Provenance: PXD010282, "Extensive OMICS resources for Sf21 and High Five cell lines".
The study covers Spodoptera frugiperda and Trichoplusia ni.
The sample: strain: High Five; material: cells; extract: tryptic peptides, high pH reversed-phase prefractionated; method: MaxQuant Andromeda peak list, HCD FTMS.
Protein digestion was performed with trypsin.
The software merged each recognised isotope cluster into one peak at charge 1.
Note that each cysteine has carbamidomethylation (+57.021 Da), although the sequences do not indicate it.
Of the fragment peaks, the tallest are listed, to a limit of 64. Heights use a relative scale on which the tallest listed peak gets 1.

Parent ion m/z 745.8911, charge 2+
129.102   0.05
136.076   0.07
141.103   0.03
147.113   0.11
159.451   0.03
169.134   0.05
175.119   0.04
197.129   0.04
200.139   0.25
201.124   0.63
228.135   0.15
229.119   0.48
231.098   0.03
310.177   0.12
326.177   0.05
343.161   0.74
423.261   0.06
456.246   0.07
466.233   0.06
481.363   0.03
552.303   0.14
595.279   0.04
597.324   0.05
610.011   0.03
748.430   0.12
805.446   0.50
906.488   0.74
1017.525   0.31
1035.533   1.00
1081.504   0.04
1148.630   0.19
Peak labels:
- 129.102: y1-18
- 136.076: Imm-Y
- 147.113: y1
- 169.134: PV-28 internal
- 197.129: PV internal
- 200.139: LN-28 internal
- 201.124: a2
- 228.135: LN internal
- 229.119: b2
- 231.098: ET internal
- 310.177: y2
- 343.161: b3
- 423.261: y3
- 456.246: b4
- 552.303: y4
- 748.430: y6
- 805.446: y7
- 906.488: y8
- 1017.525: y9-18
- 1035.533: y9
- 1148.630: y10
Peptide: DLNIETGPVEIYK 99%
Molecular formula: C67H107N15O23; Calculated mass: 1489.7664 Da; Precursor mass error: +0.8 ppm; Bonds covered: 10 of 12; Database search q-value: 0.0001; Protein match: Ras GTPase-activating-like protein IQGAP1 (LOC113496366, A0A7E5VSN3); Residues: 1076-1088; Residues the ladder does not order: D1-L2, P8-V9